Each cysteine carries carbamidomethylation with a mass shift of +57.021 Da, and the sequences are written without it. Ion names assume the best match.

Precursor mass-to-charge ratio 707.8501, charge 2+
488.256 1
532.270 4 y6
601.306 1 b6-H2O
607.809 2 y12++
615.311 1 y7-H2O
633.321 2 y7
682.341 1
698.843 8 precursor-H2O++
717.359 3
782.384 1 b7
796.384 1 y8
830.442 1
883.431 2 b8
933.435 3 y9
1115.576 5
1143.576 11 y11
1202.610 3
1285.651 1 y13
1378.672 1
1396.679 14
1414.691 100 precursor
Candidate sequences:
  EAAPLHYTPGSSGK | 99%
Theoretical neutral mass: 1413.6888 Da
Error: -2.3 ppm
Intensity explained: 82%
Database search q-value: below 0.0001
From protein: Uncharacterized protein (Amuc_1936, B2UNN3)
Position in protein: 105-118
Taxon: Akkermansia muciniphila
Precursor neutral mass: 1413.686 Da

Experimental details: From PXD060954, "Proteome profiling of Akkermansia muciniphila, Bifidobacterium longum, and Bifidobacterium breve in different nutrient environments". This sample is of Akkermansia muciniphila ATCC BAA-835 origin. Recorded for this sample: strain: ATCC BAA-835; treatment: monoculture; medium: BHI base medium; material: cell pellet; time: 24 h. Cleavage enzyme: trypsin. Acquisition was done on timsTOF Pro.